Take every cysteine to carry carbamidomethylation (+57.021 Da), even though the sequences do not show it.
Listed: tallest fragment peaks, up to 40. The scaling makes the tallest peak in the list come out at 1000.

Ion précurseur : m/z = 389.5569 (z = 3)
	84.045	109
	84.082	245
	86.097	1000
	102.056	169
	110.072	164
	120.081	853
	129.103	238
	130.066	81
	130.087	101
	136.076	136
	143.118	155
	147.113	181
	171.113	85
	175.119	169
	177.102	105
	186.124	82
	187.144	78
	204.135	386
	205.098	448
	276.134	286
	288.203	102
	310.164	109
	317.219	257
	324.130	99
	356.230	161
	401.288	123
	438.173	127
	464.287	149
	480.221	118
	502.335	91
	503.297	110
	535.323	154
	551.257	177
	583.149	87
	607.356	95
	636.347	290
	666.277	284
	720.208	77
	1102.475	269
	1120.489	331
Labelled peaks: 147.113: y1 | 204.135: y2 | 317.219: y3 | 464.287: y4 | 535.323: y5 | 356.230: b3 | 503.297: b4 | 129.103: y1-H2O | 130.087: y1-NH3 | 186.124: y2-H2O | 143.118: int. LG-CO | 171.113: int. LG | 84.045: immonium E-H2O | 84.082: immonium K-NH3 | 86.097: immonium L/I | 102.056: immonium E | 120.081: immonium F
Best hit: KQVFEAFLGK, probability 99%
Mass error: -0.6 ppm
Matched intensity: 54%
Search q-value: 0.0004
Protein match: Farnesyl diphosphate synthase (SMACR_03244, A0A8S9A2J7)
Protein's organism: Sordaria macrospora
Neutral mass: 1165.649 Da

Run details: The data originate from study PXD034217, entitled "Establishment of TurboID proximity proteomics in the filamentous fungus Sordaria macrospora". Sample source (organism): Sordaria macrospora. Recorded for this sample: material: mycelium; medium: Sordaria Westergaard's medium with 50 nM biotin and 40 mg/L arginine; time: 4 days growth; treatment: biotin boost 10 µM, 30 min; extract: biotin affinity purification (Strep-Tactin). Digested with trypsin. Run on Q Exactive HF. The peak lists were processed by MaxQuant, which moves fragments of known charge to their 1+ m/z.